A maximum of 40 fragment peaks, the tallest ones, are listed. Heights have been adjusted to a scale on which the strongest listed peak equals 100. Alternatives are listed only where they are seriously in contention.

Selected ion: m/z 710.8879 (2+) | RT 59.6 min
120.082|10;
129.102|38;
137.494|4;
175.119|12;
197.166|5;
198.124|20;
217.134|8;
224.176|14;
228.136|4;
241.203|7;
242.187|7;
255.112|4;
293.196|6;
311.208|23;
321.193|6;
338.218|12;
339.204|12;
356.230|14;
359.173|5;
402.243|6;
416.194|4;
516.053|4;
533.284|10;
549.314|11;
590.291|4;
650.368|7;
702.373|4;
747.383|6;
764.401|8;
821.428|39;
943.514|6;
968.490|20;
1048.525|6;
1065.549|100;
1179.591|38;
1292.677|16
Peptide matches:
1. KLNPFGNTFLNR	0.99
Molecular formula: C65H101N19O17 | Share of listed intensity explained: 73% | Cleavages seen: 10 of 11 | Order not shown by the fragments: L10-N11
Ion assignments: [(175.119, "y1"), (402.243, "y3"), (549.314, "y4"), (650.368, "y5"), (764.401, "y6"), (821.428, "y7"), (968.490, "y8"), (1065.549, "y9"), (533.284, "y9++"), (1179.591, "y10"), (1292.677, "y11"), (242.187, "b2"), (356.230, "b3"), (747.383, "y6-NH3"), (1048.525, "y9-NH3"), (224.176, "b2-H2O"), (338.218, "b3-H2O"), (339.204, "b3-NH3"), (702.373, "p-NH3++"), (228.136, "int(LN)"), (359.173, "int(NPF)"), (416.194, "int(NPFG)"), (120.082, "immonium F")]

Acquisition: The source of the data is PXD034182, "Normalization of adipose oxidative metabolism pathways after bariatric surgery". In terms of species, the sample is from Homo sapiens. Sample conditions: material: subcutaneous abdominal adipose tissue; clinical group: morbid obesity; time: baseline (at surgery). The protease here was trypsin. Setup: Q Exactive HF, HCD.